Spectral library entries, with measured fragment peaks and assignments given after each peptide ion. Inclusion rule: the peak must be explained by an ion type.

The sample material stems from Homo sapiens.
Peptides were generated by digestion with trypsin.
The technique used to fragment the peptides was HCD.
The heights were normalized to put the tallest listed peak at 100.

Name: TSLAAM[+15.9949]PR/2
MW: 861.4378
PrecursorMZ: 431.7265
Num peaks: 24
115.087 1 AA-CO internal
143.082 12 AA internal
157.134 9 LA-CO internal
161.092 33 a2
171.077 8 b2-H2O
173.129 10 SL-CO internal
175.119 3 y1
185.129 9 LA internal
189.087 36 b2
201.124 6 SL internal
255.145 4 y2-NH3
272.172 17 y2
284.160 35 b3-H2O
302.171 9 b3
373.209 4 b4
419.208 10 y3
426.246 14 y4-CH4SO
490.245 67 y4
497.284 36 y5-CH4SO
561.282 100 y5
610.367 27 y6-CH4SO
674.366 60 y6
697.400 1 y7-CH4SO
761.394 6 y7
Conf.: 99%

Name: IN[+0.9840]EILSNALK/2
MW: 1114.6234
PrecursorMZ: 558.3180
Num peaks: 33
102.055 4 imm(E)
129.102 4 y1-H2O
130.086 5 y1-NH3
147.112 12 y1
199.180 1 IL-CO internal
217.081 6 N[+0.9840]E-CO internal
227.175 3 IL internal
229.118 22 b2
245.076 27 N[+0.9840]E internal
260.196 3 y2
273.119 5 SNA internal
330.165 18 a3
331.233 5 y3
340.150 5 b3-H2O
341.134 1 b3-NH3
358.160 36 b3
379.741 1 y7 2+
386.202 6 LSNA internal
428.249 1 y4-NH3
443.249 11 a4
445.276 6 y4
453.232 1 b4-H2O
471.244 11 b4
532.308 30 y5
627.380 1 y6-H2O
645.392 51 y6
758.475 50 y7
856.433 1 b8
869.504 1 y8-H2O
887.518 15 y8
984.529 3 y9-H2O
985.520 3 y9-NH3
1002.544 100 y9
Conf.: 99%